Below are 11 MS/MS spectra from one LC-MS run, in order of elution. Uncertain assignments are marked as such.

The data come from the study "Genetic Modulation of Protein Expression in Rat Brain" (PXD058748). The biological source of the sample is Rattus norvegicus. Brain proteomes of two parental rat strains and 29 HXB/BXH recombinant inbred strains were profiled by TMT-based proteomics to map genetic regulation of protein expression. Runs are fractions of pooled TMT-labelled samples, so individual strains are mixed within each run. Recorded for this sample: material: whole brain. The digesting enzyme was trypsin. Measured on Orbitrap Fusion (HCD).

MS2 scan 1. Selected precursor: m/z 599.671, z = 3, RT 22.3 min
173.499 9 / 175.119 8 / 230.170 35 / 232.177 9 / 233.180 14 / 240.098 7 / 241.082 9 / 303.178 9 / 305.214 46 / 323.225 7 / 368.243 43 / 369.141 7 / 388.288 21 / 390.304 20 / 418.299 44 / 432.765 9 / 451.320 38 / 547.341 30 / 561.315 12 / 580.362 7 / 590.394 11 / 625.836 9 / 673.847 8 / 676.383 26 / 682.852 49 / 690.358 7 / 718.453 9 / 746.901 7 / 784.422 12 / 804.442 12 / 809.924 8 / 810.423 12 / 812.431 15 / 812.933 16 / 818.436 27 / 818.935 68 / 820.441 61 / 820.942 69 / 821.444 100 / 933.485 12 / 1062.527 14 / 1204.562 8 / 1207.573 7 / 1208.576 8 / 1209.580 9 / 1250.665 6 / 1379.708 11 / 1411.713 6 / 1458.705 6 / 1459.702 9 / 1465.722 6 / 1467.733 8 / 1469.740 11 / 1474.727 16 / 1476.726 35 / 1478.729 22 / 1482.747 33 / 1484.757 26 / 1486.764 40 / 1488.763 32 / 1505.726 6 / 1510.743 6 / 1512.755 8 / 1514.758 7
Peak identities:
451.320,y(1)
368.243,y(3) 2+
432.765,y(4) 2+
561.315,y(6) 2+
1250.665,y(7)
625.836,y(7) 2+
1379.708,y(8)
690.358,y(8) 2+
418.299,b(1)
547.341,b(2)
676.383,b(3)
804.442,b(4)
933.485,b(5)
1062.527,b(6)
673.847,b(8) 2+
590.394,y(2)-NH3
718.453,y(3)-NH3
390.304,a(1)
305.214,cleaved tag
Best match: [TMTpro]-IEEQEEQRK[TMTpro]
Reliability: firm
Could also be: nothing close
Mods: a TMTpro tag on the N-terminus and a TMTpro tag on K9
Formula: C64[13C]14H131N17[15N]4O26
Theoretical neutral mass: 1795.9925 Da
Bonds covered: 7 of 8
Measured neutral mass: 1795.991 Da
Order not shown by the fragments: Q7-R8

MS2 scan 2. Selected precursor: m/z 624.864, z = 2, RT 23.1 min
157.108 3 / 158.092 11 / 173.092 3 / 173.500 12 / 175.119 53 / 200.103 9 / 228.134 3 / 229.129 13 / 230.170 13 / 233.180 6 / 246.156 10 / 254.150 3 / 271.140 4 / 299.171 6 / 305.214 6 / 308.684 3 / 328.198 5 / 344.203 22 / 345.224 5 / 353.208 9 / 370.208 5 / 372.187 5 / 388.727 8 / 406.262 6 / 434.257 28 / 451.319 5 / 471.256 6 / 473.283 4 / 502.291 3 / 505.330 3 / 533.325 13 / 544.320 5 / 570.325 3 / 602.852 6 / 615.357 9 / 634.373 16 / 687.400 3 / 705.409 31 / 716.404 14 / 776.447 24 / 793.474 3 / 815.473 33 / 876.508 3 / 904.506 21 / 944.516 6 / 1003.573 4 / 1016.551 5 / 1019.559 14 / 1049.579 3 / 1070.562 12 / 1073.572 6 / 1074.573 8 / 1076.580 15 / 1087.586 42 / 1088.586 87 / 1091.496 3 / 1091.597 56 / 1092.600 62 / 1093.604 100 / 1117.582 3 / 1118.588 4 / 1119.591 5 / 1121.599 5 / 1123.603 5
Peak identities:
175.119,y(1)
246.156,y(2)
345.224,y(3)
473.283,y(4)
544.320,y(5)
615.357,y(6)
716.404,y(7)
815.473,y(8)
434.257,b(1)
533.325,b(2)
634.373,b(3)
705.409,b(4)
776.447,b(5)
904.506,b(6)
1003.573,b(7)
157.108,y(1)-H2O
158.092,y(1)-NH3
229.129,y(2)-NH3
328.198,y(3)-NH3
687.400,b(4)-H2O
406.262,a(1)
505.330,a(2)
876.508,a(6)
271.140,int. AAQ
299.171,int. AQV
370.208,int. AAQV
372.187,int. TAAQ
305.214,cleaved tag
Best match: [TMTpro]-EVTAAQVAR
Reliability: firm
Could also be: nothing close
Mods: a TMTpro tag on the N-terminus
Formula: C47[13C]7H94N14[15N]2O17
Theoretical neutral mass: 1247.7158 Da
Bonds covered: 8 of 8
Measured neutral mass: 1247.713 Da
Order not shown by the fragments: none

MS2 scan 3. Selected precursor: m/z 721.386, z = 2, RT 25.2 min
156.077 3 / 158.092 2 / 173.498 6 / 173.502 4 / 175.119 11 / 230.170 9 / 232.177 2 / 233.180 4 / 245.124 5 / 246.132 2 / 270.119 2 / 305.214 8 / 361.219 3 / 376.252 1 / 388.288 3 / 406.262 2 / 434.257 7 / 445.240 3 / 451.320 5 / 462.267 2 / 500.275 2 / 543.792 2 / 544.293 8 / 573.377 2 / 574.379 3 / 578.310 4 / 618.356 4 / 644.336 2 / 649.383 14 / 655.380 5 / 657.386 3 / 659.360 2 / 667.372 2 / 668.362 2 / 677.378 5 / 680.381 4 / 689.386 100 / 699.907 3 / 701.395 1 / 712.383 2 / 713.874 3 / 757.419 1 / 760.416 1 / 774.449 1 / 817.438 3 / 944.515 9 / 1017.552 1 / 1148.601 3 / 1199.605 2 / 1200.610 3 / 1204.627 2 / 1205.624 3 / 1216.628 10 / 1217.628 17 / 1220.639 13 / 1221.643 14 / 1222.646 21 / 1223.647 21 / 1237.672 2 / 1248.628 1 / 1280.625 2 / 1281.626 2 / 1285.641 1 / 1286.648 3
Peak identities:
175.119,y(1)
361.219,y(3)
462.267,y(4)
618.356,y(6)
434.257,b(1)
578.310,b(3)
677.378,b(4)
158.092,y(1)-NH3
245.124,y(2)-NH3
445.240,y(4)-NH3
701.395,y(7)-CH4SO
944.515,y(10)-CH4SO
760.416,b(5)-CH4SO
817.438,b(6)-CH4SO
1017.552,b(8)-CH4SO
406.262,a(1)
649.383,a(4)
689.386,precursor-CH4SO 2+
712.383,precursor-H2O 2+
305.214,cleaved tag
Best match: [TMTpro]-EGSVM[Oxidation]GVTVSR
Reliability: good
Could also be: nothing close
Mods: a TMTpro tag on the N-terminus and oxidation on M5
Formula: C53[13C]7H105N15[15N]2O21S
Theoretical neutral mass: 1440.7567 Da
Bonds covered: 7 of 10
Organism: Rattus norvegicus
Measured neutral mass: 1440.757 Da
Order not shown by the fragments: G2-S3, G6-V7, V9-S10

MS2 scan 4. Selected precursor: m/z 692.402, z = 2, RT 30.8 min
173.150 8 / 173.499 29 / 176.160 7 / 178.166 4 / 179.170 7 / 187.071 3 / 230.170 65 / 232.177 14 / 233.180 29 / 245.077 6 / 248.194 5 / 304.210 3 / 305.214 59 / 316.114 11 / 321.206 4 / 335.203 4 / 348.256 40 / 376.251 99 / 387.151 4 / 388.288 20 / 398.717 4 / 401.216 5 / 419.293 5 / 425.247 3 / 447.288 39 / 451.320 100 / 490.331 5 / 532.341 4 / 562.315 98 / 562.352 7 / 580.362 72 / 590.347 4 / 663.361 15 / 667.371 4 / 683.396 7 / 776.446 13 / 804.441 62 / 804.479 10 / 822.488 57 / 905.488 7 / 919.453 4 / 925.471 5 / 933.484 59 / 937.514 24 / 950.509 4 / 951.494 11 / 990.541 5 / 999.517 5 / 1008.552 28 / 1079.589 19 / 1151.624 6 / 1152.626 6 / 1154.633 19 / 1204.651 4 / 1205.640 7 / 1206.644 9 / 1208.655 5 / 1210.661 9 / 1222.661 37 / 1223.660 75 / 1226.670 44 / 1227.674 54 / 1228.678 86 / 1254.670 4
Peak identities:
451.320,y(1)
580.362,y(2)
822.488,y(4)
937.514,y(5)
1008.552,y(6)
376.251,b(1)
447.288,b(2)
562.315,b(3)
804.441,b(5)
933.484,b(6)
562.352,y(2)-H2O
804.479,y(4)-H2O
990.541,y(6)-H2O
348.256,a(1)
419.293,a(2)
776.446,a(5)
905.488,a(6)
683.396,precursor-H2O 2+
187.071,int. AD
245.077,int. DE
316.114,int. ADE
305.214,cleaved tag
Best match: [TMTpro]-AADEIEK[TMTpro]
Reliability: tentative
Could also be: nothing close
Measured neutral mass: 1382.789 Da

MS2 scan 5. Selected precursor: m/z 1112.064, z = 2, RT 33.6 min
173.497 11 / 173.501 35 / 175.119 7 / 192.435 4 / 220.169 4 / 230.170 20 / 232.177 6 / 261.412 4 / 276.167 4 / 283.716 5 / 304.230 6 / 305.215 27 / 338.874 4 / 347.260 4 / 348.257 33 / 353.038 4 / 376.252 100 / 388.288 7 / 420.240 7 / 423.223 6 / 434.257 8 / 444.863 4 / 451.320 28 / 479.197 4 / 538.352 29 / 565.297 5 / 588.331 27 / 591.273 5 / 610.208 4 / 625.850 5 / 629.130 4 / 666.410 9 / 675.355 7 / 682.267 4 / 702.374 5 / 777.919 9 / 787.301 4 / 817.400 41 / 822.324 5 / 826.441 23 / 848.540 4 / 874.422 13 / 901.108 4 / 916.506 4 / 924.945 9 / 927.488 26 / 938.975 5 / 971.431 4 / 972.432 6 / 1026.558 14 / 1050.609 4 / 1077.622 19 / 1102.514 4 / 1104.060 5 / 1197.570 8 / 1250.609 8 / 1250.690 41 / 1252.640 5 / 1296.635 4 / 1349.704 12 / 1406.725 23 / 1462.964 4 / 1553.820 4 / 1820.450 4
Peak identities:
451.320,y(1)
538.352,y(2)
666.410,y(3)
826.441,y(4)
927.488,y(5)
1026.558,y(6)
1252.640,y(8)
1349.704,y(9)
675.355,y(9) 2+
1406.725,y(10)
376.252,b(1)
588.331,b(3)
702.374,b(5)
817.400,b(6)
874.422,b(7)
1197.570,b(10)
1296.635,b(11)
348.257,a(1)
423.223,int. PPEV
305.215,cleaved tag
Best match: [TMTpro]-APDGGDGPPEVTC[Carbamidomethyl]QSK[TMTpro]
Reliability: firm
Could also be: nothing close
Mods: a TMTpro tag on the N-terminus, carbamidomethylation on C13 and a TMTpro tag on K16
Formula: C81[13C]14H153N21[15N]4O33S
Theoretical neutral mass: 2222.1134 Da
Bonds covered: 12 of 15
Organism: Rattus norvegicus
Measured neutral mass: 2222.113 Da
Order not shown by the fragments: P2-D3, P9-E10

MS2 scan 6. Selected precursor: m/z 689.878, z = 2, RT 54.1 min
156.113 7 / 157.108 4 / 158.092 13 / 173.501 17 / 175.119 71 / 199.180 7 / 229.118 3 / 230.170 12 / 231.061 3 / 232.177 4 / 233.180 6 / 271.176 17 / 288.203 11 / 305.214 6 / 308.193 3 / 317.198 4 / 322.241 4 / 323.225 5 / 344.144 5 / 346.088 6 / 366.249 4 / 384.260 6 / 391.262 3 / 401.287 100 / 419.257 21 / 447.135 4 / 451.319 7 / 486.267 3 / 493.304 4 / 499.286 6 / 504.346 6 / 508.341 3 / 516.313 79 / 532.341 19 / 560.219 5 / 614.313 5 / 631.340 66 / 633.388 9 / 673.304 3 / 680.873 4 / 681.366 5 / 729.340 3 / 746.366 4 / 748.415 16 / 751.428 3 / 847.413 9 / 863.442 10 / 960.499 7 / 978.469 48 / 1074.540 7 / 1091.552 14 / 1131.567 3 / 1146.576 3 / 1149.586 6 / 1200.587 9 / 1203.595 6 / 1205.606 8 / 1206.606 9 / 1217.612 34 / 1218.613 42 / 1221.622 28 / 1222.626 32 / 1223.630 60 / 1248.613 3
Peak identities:
175.119,y(1)
288.203,y(2)
516.313,y(4)
631.340,y(5)
746.366,y(6)
847.413,y(7)
532.341,b(3)
633.388,b(4)
748.415,b(5)
863.442,b(6)
1091.552,b(8)
157.108,y(1)-H2O
158.092,y(1)-NH3
271.176,y(2)-NH3
499.286,y(4)-NH3
614.313,y(5)-NH3
729.340,y(6)-NH3
504.346,a(3)
680.873,precursor-H2O 2+
681.366,precursor-NH3 2+
344.144,int. DEV
305.214,cleaved tag
Best match: [TMTpro]-GAVTDDEVIR
Reliability: firm
Could also be: nothing close
Mods: a TMTpro tag on the N-terminus
Formula: C52[13C]7H100N14[15N]2O21
Theoretical neutral mass: 1377.7424 Da
Bonds covered: 6 of 9
Organism: Rattus norvegicus
Measured neutral mass: 1377.741 Da
Order not shown by the fragments: G1-V3, E7-V8

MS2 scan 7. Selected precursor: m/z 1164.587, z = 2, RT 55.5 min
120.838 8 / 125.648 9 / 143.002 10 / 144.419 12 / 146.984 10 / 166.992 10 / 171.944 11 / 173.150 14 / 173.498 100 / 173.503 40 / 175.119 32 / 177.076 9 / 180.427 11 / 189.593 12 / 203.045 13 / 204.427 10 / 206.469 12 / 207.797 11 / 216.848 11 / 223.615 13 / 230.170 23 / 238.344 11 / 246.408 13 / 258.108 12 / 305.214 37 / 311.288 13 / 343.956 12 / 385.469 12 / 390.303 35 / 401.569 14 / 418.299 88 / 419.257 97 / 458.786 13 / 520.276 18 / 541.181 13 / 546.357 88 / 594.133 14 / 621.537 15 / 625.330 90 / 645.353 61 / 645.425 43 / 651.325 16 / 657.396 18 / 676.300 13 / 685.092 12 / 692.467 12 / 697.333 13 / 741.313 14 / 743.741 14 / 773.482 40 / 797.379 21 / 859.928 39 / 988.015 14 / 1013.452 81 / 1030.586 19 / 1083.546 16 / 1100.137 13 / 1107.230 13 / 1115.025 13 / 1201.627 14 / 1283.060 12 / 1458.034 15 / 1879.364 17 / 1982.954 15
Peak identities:
175.119,y(1)
625.330,y(5)
797.379,y(7)
1013.452,y(9)
418.299,b(1)
546.357,b(2)
645.425,b(3)
773.482,b(4)
1030.586,b(6)
390.303,a(1)
305.214,cleaved tag
Best match: [TMTpro]-LQVQEQAVDSEGDSSLYR
Reliability: firm
Could also be: nothing close
Mods: a TMTpro tag on the N-terminus
Formula: C92[13C]7H159N25[15N]2O37
Theoretical neutral mass: 2327.1566 Da
Bonds covered: 9 of 17
Organism: Rattus norvegicus
Measured neutral mass: 2327.159 Da
Order not shown by the fragments: E5-Q6, A7-D9, S10-E11, G12-D13, S14-Y17

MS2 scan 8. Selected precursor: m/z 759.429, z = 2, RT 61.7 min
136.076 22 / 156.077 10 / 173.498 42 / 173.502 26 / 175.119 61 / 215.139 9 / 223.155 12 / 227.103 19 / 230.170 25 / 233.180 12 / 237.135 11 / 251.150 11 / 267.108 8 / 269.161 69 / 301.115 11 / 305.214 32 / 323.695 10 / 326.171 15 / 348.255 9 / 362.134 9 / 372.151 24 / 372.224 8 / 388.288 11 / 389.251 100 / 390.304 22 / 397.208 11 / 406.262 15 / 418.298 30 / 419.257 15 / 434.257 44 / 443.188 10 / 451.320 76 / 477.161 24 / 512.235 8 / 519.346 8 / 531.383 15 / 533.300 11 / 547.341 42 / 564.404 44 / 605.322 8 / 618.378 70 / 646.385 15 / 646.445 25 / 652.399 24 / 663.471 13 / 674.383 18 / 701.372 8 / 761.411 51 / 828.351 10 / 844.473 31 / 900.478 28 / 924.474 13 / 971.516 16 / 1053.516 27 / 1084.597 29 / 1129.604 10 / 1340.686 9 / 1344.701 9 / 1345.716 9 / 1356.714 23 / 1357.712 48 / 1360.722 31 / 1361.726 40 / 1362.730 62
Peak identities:
175.119,y(1)
389.251,y(3)
674.383,y(6)
900.478,y(8)
971.516,y(9)
1084.597,y(10)
434.257,b(1)
547.341,b(2)
618.378,b(3)
844.473,b(5)
1129.604,b(8)
372.224,y(3)-NH3
406.262,a(1)
519.346,a(2)
326.171,int. PEV
397.208,int. APEV
512.235,int. PEVAD
305.214,cleaved tag
Best match: [TMTpro]-ELAPEVADTLR
Reliability: firm
Could also be: nothing close
Mods: a TMTpro tag on the N-terminus
Formula: C60[13C]7H113N15[15N]2O22
Theoretical neutral mass: 1516.8422 Da
Bonds covered: 6 of 10
Organism: Rattus norvegicus
Measured neutral mass: 1516.843 Da
Order not shown by the fragments: P4-E5, V6-D8, T9-L10

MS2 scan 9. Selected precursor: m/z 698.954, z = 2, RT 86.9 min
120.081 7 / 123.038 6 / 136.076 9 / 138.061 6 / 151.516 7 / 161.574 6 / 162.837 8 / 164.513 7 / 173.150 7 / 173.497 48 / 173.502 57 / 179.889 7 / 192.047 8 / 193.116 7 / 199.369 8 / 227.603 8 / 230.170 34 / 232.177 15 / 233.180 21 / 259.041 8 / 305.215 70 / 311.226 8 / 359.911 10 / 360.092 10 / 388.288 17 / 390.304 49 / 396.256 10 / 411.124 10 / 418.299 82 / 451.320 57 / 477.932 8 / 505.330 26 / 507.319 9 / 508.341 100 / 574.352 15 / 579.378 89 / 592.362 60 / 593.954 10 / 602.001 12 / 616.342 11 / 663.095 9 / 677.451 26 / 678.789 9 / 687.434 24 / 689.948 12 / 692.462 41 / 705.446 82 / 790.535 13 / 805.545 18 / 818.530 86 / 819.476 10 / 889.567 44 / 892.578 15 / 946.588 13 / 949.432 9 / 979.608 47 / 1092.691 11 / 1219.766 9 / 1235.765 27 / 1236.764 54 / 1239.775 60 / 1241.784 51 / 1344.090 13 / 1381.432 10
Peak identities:
451.320,y(1)
579.378,y(2)
692.462,y(3)
805.545,y(4)
892.578,y(5)
979.608,y(6)
418.299,b(1)
505.330,b(2)
592.362,b(3)
705.446,b(4)
818.530,b(5)
946.588,b(6)
574.352,b(3)-H2O
687.434,b(4)-H2O
390.304,a(1)
677.451,a(4)
790.535,a(5)
689.948,precursor-H2O 2+
305.215,cleaved tag
Best match: [TMTpro]-ISSIIQK[TMTpro]
Reliability: fair
Could also be: [TMTpro]-LSSILQK[TMTpro] - speculative; [TMTpro]-LSSLLQK[TMTpro] - speculative
I/L variants: identical fragment masses.
Measured neutral mass: 1395.893 Da

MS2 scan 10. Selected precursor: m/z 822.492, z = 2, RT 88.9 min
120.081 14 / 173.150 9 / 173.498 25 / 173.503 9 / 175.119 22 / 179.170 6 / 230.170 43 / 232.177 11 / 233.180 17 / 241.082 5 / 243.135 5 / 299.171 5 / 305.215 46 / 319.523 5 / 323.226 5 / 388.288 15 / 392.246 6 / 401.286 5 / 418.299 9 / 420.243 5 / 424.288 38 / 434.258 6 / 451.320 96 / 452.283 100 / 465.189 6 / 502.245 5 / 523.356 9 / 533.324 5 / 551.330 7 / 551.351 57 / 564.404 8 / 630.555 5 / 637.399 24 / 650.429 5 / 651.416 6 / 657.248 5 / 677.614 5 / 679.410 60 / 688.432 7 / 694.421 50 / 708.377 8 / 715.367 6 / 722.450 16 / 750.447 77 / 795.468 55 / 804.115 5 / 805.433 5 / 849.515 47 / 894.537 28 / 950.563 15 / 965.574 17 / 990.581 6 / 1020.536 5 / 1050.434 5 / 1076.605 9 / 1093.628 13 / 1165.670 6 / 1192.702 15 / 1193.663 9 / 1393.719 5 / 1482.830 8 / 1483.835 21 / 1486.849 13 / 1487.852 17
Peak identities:
451.320,y(1)
637.399,y(2)
694.421,y(3)
795.468,y(4)
894.537,y(5)
965.574,y(6)
1093.628,y(7)
1192.702,y(8)
452.283,b(1)
551.351,b(2)
679.410,b(3)
750.447,b(4)
849.515,b(5)
950.563,b(6)
1193.663,b(8)
1076.605,y(7)-NH3
424.288,a(1)
523.356,a(2)
651.416,a(3)
722.450,a(4)
1165.670,a(8)
299.171,int. VQA
120.081,Imm-F
305.215,cleaved tag
Best match: [TMTpro]-FVQAVTGWK[TMTpro]
Reliability: firm
Could also be: nothing close
Mods: a TMTpro tag on the N-terminus and a TMTpro tag on K9
Formula: C66[13C]14H124N14[15N]4O18
Theoretical neutral mass: 1642.9692 Da
Bonds covered: 8 of 8
Organism: Rattus norvegicus
Measured neutral mass: 1642.969 Da
Order not shown by the fragments: none

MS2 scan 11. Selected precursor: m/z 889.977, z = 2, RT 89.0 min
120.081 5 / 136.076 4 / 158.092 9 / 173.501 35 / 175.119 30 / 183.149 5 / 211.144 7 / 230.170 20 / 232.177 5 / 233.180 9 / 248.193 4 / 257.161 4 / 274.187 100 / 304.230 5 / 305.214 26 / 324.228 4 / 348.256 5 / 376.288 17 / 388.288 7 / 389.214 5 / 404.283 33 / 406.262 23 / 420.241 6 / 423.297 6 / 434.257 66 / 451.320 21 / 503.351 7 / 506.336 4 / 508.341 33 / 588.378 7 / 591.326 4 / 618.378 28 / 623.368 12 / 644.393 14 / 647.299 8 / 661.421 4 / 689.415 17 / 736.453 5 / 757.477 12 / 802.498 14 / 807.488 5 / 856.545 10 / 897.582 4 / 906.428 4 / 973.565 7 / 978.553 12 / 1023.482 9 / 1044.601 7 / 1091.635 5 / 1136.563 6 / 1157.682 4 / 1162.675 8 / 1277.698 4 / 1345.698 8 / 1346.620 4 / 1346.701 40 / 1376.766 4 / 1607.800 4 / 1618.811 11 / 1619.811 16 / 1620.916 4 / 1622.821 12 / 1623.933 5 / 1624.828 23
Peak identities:
175.119,y(1)
274.187,y(2)
389.214,y(3)
647.299,y(5)
1345.698,y(11)
434.257,b(1)
644.393,b(3)
757.477,b(4)
856.545,b(5)
158.092,y(1)-NH3
257.161,y(2)-NH3
406.262,a(1)
324.228,int. PLI
423.297,int. PLIV
120.081,Imm-F
305.214,cleaved tag
Best match: [TMTpro]-EPLIVFEEEDVR
Reliability: firm
Could also be: nothing close
Mods: a TMTpro tag on the N-terminus
Formula: C74[13C]7H128N16[15N]2O26
Theoretical neutral mass: 1777.9423 Da
Bonds covered: 8 of 11
Organism: Rattus norvegicus
Measured neutral mass: 1777.939 Da
Order not shown by the fragments: P2-L3, F6-E7
Likely also present: [TMTpro]-VVDALGNAIDGK[TMTpro]/2 at m/z 890.53, with y(1) 451.320, b(2) 503.351, y(2) 508.341, b(3) 618.378, y(3) 623.368, b(4) 689.415, y(4) 736.453, b(5) 802.498, y(5) 807.488, b(7) 973.565, y(7) 978.553, b(8) 1044.601, y(8) 1091.635, b(9) 1157.682, y(9) 1162.675, y(10) 1277.698, y(11) 1376.766